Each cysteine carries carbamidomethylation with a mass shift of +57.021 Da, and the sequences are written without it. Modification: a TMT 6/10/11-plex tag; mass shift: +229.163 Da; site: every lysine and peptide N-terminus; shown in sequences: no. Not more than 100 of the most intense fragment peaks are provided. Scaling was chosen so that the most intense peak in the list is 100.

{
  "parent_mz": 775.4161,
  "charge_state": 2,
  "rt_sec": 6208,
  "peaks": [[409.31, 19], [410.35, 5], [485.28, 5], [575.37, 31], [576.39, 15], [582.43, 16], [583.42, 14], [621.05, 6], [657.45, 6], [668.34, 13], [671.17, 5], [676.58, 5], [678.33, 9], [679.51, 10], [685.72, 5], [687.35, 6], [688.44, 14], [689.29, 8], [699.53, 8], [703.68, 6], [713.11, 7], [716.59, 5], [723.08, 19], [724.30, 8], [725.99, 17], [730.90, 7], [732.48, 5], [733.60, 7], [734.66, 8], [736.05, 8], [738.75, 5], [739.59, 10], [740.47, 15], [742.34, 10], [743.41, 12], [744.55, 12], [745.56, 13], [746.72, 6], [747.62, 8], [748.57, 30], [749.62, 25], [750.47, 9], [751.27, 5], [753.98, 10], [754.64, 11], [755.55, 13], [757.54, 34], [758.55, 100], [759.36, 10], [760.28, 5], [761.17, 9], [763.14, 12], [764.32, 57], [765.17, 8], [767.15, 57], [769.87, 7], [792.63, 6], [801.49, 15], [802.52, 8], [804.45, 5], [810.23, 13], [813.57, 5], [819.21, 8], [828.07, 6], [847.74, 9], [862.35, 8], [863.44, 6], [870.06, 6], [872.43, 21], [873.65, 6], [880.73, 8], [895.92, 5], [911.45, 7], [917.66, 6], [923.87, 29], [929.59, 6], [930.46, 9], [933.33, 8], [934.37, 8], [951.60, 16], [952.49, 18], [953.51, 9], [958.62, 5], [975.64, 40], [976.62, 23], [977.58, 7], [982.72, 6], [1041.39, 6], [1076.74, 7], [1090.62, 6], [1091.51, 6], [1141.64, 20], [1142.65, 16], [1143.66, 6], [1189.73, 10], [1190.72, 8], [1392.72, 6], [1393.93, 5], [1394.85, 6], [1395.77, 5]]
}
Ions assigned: y3 at 409.31, y3+i at 410.35, b3 at 575.37, b3+i at 576.39, y6 at 678.33, b4 at 688.44, b4+i at 689.29, y7-NH3 at 732.48, b5 at 801.49, b5+i at 802.52, y8 at 862.35, y8+i at 863.44, b6 at 872.43, b7 at 929.59, y9-NH3 at 958.62, y9 at 975.64, y9+i at 976.62, y10 at 1090.62, b9 at 1141.64, b9+i at 1142.65, y11 at 1189.73, y11+i at 1190.72
Peptide candidates:
1) MVDILAGPDAYR - near certain
Modifications: only the fixed ones; Elemental formula: C66[13C]4H113N16[15N]O20S; Monoisotopic mass: 1548.8173 Da; Mass error: +0.2 ppm; Cleavages seen: 8 of 11; From protein: Mitochondrial tRNA methylthiotransferase CDK5RAP1 (CDK5RAP1, Q96SZ6); Species: Homo sapiens

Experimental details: The material is from Homo sapiens. The study identifies LRMDA as a Commander (Retriever) binding protein that links Commander to RAB32, and tests its role in melanosome biogenesis and oculocutaneous albinism type 7. GFP-trap interactomes of GFP-LRMDA (wild type and point mutants) versus GFP in RPE1-hTERT cells, and of GFP-VPS26C in MNT1 melanocytes, were quantified with TMT multiplexed proteomics. Experimental condition: material: GFP-trap pulldown from cultured cells; treatment: GFP-trap pull-down; method: TMT 10plex, high-pH fractionated, SPS-MS3, Proteome Discoverer result file. Peptides were produced with trypsin as the protease. Tandem mass spectra were obtained by CID. Fragment masses are of low resolution, good to about 0.5 m/z.